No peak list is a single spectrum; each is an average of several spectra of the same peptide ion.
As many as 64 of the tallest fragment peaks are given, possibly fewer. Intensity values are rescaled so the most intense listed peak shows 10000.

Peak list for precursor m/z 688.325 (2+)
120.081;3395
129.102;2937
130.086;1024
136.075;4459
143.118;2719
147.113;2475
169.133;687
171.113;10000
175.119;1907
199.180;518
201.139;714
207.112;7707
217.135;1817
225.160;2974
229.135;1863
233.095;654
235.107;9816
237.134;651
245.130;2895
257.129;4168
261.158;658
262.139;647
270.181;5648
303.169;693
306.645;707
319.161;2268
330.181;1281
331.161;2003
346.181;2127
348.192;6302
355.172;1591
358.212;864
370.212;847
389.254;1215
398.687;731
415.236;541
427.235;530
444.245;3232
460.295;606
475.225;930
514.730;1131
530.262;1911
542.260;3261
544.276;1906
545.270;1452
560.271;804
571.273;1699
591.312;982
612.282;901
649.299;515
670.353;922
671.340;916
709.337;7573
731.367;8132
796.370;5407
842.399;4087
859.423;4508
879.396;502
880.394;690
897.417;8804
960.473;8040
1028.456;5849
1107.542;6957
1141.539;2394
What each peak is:
120.081,immonium F
175.119,y1
207.112,a2
217.135,internal LM-CO
233.095,internal MT
235.107,b2
245.130,internal LM
261.158,internal FL
330.181,b3-H2O
346.181,y3
348.192,b3
355.172,y6^2+
398.687,y7^2+
475.225,y4
514.730,y9^2+
571.273,y10^2+
612.282,y5
649.299,b6-H2O
709.337,y6
796.370,y7
880.394,y8-NH3
897.417,y8
1028.456,y9
1141.539,y10
Peptide: SFLMTSPHEGNR
Probability: 99%
Chemical formula: C58H90N18O19S
Monoisotopic mass: 1374.6350 Da
Intensity explained: 44%
Backbone bonds with an ion: 9 of 11
Protein match: Probable multidrug ABC transporter ATP-binding protein YbhF (ybhF, P0A9U1)
Protein positions: 232-243
Organism: Escherichia coli
Residues the ladder does not order: S1-F2, G10-N11

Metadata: The sample was obtained from Escherichia coli. The fragmentation method was HCD.